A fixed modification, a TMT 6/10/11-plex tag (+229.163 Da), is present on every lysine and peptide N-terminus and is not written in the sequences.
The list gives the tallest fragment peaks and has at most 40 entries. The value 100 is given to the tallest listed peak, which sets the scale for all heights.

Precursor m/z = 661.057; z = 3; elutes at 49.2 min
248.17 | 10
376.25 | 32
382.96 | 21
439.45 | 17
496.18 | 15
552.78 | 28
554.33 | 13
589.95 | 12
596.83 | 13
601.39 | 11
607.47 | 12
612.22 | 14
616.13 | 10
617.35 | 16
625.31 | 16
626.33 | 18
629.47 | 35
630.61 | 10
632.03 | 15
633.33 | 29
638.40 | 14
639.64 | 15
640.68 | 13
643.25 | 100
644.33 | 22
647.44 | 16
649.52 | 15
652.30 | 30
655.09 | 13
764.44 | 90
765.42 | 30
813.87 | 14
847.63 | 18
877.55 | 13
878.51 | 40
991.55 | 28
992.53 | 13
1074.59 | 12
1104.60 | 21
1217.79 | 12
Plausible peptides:
1. IWSFDLLLPLHELR - 99%
Chemical formula: C93[13C]4H150N21[15N]O22
Monoisotopic mass: 1980.1400 Da
Backbone bonds with an ion: 6 of 13
Organism: Homo sapiens
Residues the ladder does not order: I1-D5, P9-L10, H11-E12, L13-R14
Annotated peaks: y6(2+) = 382.96 | y7(2+) = 439.45 | y8(2+) or b6(2+) = 496.18 | b7(2+) or y9(2+) = 552.78 | y4 = 554.33 | prec-H2O(3+) = 655.09 | y6 = 764.44 | y6 isotope = 765.42 | b12(2+) = 847.63 | y7 = 877.55 | b5 = 878.51 | b6 = 991.55 | b6 isotope = 992.53 | b7 = 1104.60 | b8 = 1217.79

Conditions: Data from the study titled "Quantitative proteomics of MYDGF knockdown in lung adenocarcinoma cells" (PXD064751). Origin (species): Homo sapiens. Digestion protease: trypsin. The instrument in this experiment was Orbitrap Fusion Lumos; ions were fragmented by CID. Low-resolution MS/MS; allow 0.5 m/z on fragment masses.